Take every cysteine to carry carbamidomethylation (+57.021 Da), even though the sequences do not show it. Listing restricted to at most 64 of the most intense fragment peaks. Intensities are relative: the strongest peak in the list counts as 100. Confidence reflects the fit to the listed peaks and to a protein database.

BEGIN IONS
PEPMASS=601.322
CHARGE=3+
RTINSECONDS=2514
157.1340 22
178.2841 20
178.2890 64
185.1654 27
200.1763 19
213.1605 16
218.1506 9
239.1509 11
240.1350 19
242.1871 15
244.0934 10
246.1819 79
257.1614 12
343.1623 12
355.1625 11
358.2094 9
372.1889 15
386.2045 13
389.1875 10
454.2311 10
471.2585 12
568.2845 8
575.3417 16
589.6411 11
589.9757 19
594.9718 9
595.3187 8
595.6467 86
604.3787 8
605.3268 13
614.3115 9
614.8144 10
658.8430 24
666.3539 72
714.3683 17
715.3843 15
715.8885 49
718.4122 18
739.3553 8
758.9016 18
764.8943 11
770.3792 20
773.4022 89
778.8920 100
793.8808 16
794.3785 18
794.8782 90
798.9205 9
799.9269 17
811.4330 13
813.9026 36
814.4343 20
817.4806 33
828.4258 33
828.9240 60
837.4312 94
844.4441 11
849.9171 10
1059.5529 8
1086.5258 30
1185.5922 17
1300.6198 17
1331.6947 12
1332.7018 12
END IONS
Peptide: KQDVPSFRPGDTVEVK
How sure: very strong
Chemical formula: C79H128N22O26; Calculated mass: 1800.9370 Da; Explained intensity: 56%; Backbone bonds with an ion: 9 of 15; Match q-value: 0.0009; From protein: Large ribosomal subunit protein bL19 (rplS, P0A7K8); Precursor neutral mass: 1800.944 Da
Annotated peaks:
778.89,b14^2
837.43,y15^2
773.40,y14^2
595.65,parent-NH3^3
246.18,y2
666.35,y12^2
828.92,y15-NH3^2
715.89,y13^2
828.43,b15^2
770.38,b14-NH3^2
240.14,b2-NH3
714.37,b13^2
575.34,y5
372.19,b3
257.16,b2
471.26,b4
1332.70,y12 iso1
343.16,internal QDV
1331.69,y12
764.89,y14-NH3^2
355.16,b3-NH3
844.44,y8
239.15,b2-H2O
244.09,internal QD
614.81,b11^2 iso1
454.23,b4-NH3
614.31,b11^2
595.32,parent-H2O^3

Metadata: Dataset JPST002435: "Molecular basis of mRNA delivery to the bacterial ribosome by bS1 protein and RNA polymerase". This sample is of Escherichia coli origin. Recorded for this sample: fraction: peptide SEC fraction 10. Proteins were digested with trypsin. Instrument = Orbitrap Fusion Lumos; fragmentation = HCD.